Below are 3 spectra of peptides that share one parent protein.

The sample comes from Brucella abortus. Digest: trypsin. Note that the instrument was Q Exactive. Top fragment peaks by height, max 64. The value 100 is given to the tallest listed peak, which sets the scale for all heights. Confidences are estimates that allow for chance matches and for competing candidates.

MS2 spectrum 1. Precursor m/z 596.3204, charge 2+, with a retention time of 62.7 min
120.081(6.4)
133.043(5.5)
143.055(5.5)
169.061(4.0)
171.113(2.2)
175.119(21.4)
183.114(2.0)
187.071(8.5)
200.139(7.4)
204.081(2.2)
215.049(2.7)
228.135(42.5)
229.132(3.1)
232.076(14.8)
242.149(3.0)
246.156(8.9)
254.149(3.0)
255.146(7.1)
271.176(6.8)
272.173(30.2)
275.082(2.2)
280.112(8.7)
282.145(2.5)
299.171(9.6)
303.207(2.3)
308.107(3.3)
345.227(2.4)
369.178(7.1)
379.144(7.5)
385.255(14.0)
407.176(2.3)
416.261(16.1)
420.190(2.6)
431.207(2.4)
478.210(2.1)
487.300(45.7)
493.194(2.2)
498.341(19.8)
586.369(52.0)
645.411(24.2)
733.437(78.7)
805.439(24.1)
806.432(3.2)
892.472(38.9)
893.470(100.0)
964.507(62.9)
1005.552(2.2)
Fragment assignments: 175.12 = y1; 246.16 = y2; 345.23 = y3; 416.26 = y4; 487.30 = y5; 586.37 = y6; 733.44 = y7; 893.47 = y8; 964.51 = y9; 228.14 = b3; 299.17 = b4; 229.13 = y2-NH3; 200.14 = a3; 271.18 = a4; 171.11 = internal-GI; 204.08 = internal-AC(+57.02)-CO; 232.08 = internal-AC(+57.02); 242.15 = internal-GIA; 280.11 = internal-C(+57.02)F-CO; 308.11 = internal-C(+57.02)F; 379.14 = internal-AC(+57.02)F; 407.18 = internal-C(+57.02)FV; 478.21 = internal-AC(+57.02)FV; 120.08 = imm. F; 133.04 = imm. C(cam)
Call: GGIAC(+57.02)FVAAVAR
Match probability: 99%

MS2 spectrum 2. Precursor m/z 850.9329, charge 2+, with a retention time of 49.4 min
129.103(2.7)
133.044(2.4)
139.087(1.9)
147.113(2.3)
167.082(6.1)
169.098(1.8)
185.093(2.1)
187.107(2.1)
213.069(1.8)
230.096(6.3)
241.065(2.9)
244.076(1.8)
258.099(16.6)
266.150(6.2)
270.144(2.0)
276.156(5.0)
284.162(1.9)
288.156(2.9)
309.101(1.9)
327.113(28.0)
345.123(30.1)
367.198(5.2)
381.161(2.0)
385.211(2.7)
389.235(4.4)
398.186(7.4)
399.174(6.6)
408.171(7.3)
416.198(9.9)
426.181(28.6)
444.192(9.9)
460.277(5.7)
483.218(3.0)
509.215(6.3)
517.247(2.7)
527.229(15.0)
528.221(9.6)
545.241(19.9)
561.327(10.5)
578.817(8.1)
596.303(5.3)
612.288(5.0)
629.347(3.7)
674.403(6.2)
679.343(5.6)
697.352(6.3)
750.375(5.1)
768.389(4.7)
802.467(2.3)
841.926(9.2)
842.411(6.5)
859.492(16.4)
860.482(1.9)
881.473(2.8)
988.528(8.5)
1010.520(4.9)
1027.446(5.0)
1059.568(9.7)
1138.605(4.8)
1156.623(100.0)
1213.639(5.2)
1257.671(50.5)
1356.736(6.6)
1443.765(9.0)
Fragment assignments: 147.11 = y1; 276.16 = y2; 389.24 = y3; 460.28 = y4; 561.33 = y5; 674.40 = y6; 802.47 = y8; 859.49 = y9; 988.53 = y10; 1059.57 = y11; 1156.62 = y12; 578.82 = y12++; 1257.67 = y13; 629.35 = y13++; 1356.74 = y14; 1443.77 = y15; 345.12 = b3; 444.19 = b4; 545.24 = b5; 1027.45 = b11; 129.10 = y1-H2O; 1138.61 = y12-H2O; 327.11 = b3-H2O; 426.18 = b4-H2O; 527.23 = b5-H2O; 133.04 = a1; 230.10 = a2; 416.20 = a4; 517.25 = a5; 841.93 = precursor-H2O++; 842.41 = precursor-NH3++; 167.08 = internal-PS-H2O; 169.10 = internal-PA; 185.09 = internal-PS; 187.11 = internal-SV; 266.15 = internal-PSV-H2O; 270.14 = internal-TPA; 284.16 = internal-PSV; 288.16 = internal-SVT; 385.21 = internal-PSVT; 483.22 = internal-PAEGGA
Call: C(+57.02)PSVTPAEGGALTALEK
Match probability: 99%

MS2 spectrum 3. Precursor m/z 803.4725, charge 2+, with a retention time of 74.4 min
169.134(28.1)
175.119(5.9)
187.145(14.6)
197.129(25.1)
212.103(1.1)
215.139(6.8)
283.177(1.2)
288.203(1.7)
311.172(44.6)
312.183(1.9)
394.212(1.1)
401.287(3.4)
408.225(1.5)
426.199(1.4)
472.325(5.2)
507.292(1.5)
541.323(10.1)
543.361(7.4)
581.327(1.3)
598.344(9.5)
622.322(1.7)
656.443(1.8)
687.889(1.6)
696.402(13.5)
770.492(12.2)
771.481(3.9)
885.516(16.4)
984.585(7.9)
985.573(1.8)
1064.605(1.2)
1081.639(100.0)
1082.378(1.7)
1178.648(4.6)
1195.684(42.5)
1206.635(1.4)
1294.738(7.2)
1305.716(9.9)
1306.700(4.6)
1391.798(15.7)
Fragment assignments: 175.12 = y1; 288.20 = y2; 401.29 = y3; 472.33 = y4; 543.36 = y5; 656.44 = y6; 770.49 = y7; 885.52 = y8; 984.59 = y9; 1081.64 = y10; 541.32 = y10++; 1195.68 = y11; 598.34 = y11++; 1294.74 = y12; 1391.80 = y13; 696.40 = y13++; 215.14 = b2; 1064.61 = y10-NH3; 1178.65 = y11-NH3; 687.89 = y13-NH3++; 197.13 = b2-H2O; 507.29 = b5-H2O; 187.15 = a2; 212.10 = internal-NP; 311.17 = internal-PVN; 408.23 = internal-PVNP; 426.20 = internal-NPVD; 622.32 = internal-PVNPVD
Call: TLPVNPVDNLAALIR
Match probability: 99%

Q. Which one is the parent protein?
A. Succinyl-diaminopimelate desuccinylase (dapE, Q576T3).

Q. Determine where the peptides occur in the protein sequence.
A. TLPVNPVDNLAALIR (2-16), CPSVTPAEGGALTALEK (17-33), GGIACFVAAVAR (110-121).

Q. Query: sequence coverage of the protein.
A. 44 of its 395 residues (11%).